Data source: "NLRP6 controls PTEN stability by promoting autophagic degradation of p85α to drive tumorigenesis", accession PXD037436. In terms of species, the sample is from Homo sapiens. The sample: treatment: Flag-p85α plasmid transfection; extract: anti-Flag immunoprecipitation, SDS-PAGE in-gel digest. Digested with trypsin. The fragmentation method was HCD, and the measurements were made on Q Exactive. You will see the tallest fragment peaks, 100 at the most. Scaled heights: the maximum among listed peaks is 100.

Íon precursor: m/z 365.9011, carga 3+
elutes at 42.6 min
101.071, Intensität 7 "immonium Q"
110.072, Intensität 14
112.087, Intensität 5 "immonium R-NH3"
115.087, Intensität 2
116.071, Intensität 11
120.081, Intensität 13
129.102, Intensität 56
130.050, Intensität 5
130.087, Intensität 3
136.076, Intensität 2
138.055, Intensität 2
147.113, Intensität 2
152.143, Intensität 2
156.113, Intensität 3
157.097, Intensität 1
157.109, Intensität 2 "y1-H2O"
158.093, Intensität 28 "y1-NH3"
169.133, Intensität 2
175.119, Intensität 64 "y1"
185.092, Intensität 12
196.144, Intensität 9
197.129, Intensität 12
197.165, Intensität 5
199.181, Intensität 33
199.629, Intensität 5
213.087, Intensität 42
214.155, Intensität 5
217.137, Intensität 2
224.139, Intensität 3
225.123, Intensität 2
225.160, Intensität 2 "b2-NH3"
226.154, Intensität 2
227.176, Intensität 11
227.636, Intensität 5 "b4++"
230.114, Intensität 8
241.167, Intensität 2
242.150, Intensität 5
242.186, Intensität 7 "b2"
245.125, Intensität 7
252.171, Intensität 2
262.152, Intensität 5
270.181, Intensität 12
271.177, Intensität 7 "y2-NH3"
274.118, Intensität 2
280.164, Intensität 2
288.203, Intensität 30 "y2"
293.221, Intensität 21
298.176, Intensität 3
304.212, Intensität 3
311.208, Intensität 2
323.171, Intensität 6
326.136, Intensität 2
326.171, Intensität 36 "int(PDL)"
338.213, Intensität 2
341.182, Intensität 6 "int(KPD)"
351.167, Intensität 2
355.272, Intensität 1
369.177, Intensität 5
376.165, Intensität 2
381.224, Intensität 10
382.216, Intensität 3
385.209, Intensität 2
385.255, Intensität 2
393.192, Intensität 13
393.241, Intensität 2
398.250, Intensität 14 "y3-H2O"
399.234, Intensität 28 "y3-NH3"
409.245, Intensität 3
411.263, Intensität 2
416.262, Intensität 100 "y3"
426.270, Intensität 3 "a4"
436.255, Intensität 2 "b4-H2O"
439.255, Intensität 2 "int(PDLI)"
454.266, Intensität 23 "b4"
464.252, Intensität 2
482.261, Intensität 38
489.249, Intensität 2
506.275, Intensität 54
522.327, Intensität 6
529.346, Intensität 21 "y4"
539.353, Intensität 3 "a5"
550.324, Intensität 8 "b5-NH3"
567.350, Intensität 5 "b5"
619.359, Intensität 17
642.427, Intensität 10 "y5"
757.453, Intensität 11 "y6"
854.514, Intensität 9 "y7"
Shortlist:
1. IKPDLIQLR (98%)
Error: +0.3 ppm
Explained intensity: 46%
Cleavages seen: 7 of 8
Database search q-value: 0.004
Measured neutral mass: 1094.681 Da
Peptide ends: one end was not made by the enzyme
Stretches of unproven order: I1-K2